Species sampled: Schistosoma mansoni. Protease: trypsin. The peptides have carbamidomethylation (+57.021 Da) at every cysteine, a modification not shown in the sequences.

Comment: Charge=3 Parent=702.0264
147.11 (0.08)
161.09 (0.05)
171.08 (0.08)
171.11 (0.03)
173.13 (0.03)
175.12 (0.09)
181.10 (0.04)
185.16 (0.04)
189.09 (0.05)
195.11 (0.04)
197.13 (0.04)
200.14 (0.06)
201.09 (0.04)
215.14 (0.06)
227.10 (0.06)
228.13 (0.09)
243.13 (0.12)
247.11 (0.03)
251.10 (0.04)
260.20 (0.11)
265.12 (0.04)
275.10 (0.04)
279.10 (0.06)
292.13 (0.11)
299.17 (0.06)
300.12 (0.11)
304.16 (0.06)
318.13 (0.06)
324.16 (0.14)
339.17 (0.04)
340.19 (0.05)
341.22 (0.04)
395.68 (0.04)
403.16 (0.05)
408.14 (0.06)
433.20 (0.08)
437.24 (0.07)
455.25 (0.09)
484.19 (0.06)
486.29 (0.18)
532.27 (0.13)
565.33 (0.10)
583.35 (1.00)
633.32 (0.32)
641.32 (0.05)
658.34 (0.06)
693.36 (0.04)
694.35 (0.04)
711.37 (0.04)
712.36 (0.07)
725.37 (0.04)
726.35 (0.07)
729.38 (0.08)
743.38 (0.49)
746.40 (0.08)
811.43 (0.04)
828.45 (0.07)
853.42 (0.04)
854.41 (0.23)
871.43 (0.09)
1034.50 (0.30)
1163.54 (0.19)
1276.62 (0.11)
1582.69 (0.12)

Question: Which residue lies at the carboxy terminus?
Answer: It is lysine (K).

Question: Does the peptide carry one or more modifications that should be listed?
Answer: No, nothing to report.

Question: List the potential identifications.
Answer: STELNLAVLEYQCPPELK [99%]

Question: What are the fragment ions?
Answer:
147.11  y1
161.09  a2
171.08  b2-H2O
171.11  internal-AV
189.09  b2
195.11  internal-PP
200.14  internal-LN-CO
215.14  internal-EL-CO
227.10  internal-PE
228.13  internal-LN
243.13  internal-EL
260.20  y2
292.13  internal-YQ
299.17  internal-NLA
300.12  b3-H2O
318.13  b3
324.16  internal-PPE
340.19  internal-PEL
341.22  internal-LNL
437.24  internal-PPEL
484.19  internal-CPPE
486.29  y4
565.33  y5-H2O
583.35  y5
641.32  b6-NH3
658.34  b6
711.37  b7-H2O
712.36  b7-NH3
725.37  y6-H2O
726.35  y6-NH3
729.38  b7
743.38  y6
828.45  b8
853.42  y7-H2O
854.41  y7-NH3
871.43  y7
1034.50  y8
1163.54  y9
1276.62  y10